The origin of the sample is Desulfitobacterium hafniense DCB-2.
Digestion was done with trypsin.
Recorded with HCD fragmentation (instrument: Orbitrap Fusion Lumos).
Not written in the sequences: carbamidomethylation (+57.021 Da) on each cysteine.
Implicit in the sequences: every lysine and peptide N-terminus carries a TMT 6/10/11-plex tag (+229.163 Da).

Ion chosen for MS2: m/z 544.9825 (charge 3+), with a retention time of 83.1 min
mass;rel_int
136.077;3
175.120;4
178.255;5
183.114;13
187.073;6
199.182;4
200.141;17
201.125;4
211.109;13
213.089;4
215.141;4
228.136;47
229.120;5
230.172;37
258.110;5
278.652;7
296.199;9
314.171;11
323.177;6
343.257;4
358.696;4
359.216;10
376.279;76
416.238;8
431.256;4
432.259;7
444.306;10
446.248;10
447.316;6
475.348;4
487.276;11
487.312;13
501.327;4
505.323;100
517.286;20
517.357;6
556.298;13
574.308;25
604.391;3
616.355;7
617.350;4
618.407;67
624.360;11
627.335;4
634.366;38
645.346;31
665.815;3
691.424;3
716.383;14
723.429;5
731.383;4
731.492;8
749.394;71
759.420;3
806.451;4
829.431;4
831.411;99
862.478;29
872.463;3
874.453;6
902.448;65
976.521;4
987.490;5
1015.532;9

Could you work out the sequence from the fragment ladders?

Precursor neutral mass is 1631.926 Da (m/z 544.9825, charge state 3+).

y series | from C-terminus | start H2O + H+ (19.018):
y1 376.279: +357.261 = K(+229.16)
y2 505.323: +129.044 = E
y3 618.407: +113.084 = L/I
y4 731.492: +113.085 = L/I
Whole peptide (MH+) minus the last y ion: 901.44 = residues not identified by this step

b ladder (N-terminus first), start = proton (1.007):
b1 359.216: +358.209 = E with the terminal +229.16
b2 487.276: +128.060 = Q
b3 574.308: +87.032 = S
b4 645.346: +71.038 = A
b5 716.383: +71.037 = A
b6 831.411: +115.028 = D
b7 902.448: +71.037 = A
b8 1015.532: +113.084 = L/I
End of the b ladder to MH+ - H2O: 599.39 = residues not identified by this step

Answer: the peptide is EQSAADAILEK, with calculated mass 1631.914 Da. The mass differences alone cannot distinguish L from I.

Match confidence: 99%
Ion assignments: y1 +K at 376.28, y2 +E at 505.32, y3 +L at 618.41, y4 +I at 731.49, b1 +E at 359.22, b2 +Q at 487.28, b3 +S at 574.31, b4 +A at 645.35, b5 +A at 716.38, b6 +D at 831.41, b7 +A at 902.45, b8 +I at 1015.53, y2-H2O at 487.31, b3-H2O at 556.30, b4-H2O at 627.34, a4 at 617.35, a7 at 874.45, internal-AD at 187.07, internal-AAD at 258.11, intact tag at 230.17